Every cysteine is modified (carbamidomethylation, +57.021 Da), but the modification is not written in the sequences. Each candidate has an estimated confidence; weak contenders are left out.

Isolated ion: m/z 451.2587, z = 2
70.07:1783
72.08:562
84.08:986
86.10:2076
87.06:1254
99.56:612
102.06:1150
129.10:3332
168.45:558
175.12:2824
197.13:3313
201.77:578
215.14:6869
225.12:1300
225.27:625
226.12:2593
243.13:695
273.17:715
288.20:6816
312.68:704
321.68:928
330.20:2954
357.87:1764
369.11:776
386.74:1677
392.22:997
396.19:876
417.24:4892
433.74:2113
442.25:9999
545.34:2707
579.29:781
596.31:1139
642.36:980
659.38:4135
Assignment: ELNKEIR
Estimated probability: 0.99
PTMs: none | Theoretical neutral mass: 900.5029 Da | Mass error: -0.0 ppm | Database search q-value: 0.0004 | Taxon: Bacillus atrophaeus | Measured neutral mass: 900.503 Da | Stretches of unproven order: none
Peak labels: imm(K-17) = 84.08 | imm(L/I) = 86.10 | imm(N) = 87.06 | a1 = 102.06 | y1 = 175.12 | a2 = 215.14 | b2-18 = 225.12 | b2 = 243.13 | y4(2+) = 273.17 | y2 = 288.20 | y5-17(2+) = 321.68 | y5(2+) = 330.20 | y6(2+) = 386.74 | y3 = 417.24 | parent-18(2+) = 442.25 | y4 = 545.34 | b5-18 = 596.31 | y5-17 = 642.36 | y5 = 659.38

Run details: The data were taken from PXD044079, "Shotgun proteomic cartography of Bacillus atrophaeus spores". The specimen is from Bacillus atrophaeus ATCC 9372. Sample conditions: strain: ATCC 9372; material: spores; extract: SDS-PAGE single band, trypsin digest. Proteolysis: trypsin. MS/MS acquired on Q Exactive HF.